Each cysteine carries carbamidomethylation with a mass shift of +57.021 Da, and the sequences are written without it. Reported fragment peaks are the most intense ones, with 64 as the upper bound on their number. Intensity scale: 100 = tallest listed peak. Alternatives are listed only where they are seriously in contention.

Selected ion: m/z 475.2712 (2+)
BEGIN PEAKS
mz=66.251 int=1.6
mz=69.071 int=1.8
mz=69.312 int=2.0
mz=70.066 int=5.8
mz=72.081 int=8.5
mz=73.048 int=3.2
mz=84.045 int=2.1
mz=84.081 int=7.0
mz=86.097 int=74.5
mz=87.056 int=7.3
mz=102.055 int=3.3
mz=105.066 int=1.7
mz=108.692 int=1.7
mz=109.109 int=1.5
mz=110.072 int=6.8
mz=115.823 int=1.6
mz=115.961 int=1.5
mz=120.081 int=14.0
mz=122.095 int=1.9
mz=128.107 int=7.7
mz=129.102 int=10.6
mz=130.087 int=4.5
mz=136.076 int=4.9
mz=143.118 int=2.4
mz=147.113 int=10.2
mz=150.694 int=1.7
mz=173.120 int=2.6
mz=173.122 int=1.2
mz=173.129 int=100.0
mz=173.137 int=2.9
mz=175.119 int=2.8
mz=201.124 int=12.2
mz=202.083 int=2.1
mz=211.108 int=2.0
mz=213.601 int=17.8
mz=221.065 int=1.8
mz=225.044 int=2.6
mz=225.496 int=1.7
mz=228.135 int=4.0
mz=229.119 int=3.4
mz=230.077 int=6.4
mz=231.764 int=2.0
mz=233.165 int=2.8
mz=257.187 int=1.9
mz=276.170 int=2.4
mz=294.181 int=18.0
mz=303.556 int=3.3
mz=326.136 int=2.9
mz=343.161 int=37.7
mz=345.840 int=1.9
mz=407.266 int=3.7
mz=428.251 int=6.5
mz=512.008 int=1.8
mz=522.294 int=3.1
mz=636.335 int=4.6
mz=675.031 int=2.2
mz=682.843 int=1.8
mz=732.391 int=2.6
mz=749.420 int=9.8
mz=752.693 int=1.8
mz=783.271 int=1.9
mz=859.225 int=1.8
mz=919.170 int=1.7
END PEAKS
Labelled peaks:
imm(K-NH3)	84.081
imm(L/I)	86.097
imm(N)	87.056
imm(F)	120.081
y1-H2O	129.102
y1-NH3	130.087
y1	147.113
a2	173.129
b2	201.124
int. ND-CO	202.083
int. LN	228.135
int. DI	229.119
int. ND	230.077
y2-H2O	276.170
y2	294.181
int. LND	343.161
y3	407.266
b4	428.251
y4	522.294
y5	636.335
y6-NH3	732.391
y6	749.420
Ranking:
1. SILNDIFK	near certain
Modified residues: none; Molecular formula: C44H72N10O13; Monoisotopic mass: 948.5280 Da; Error: -0.2 ppm; Explained intensity: 73%; Organism: Staphylococcus aureus; Precursor neutral mass: 948.528 Da; Cleavage: one end was not made by the enzyme; Residues the ladder does not order: S1-I2

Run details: The sample is from Staphylococcus aureus. The sample: strain: SA191REV (sequence type 239); material: cells; medium: LB. Proteins were cut into peptides with trypsin. Tandem mass spectra were obtained on Q Exactive HF.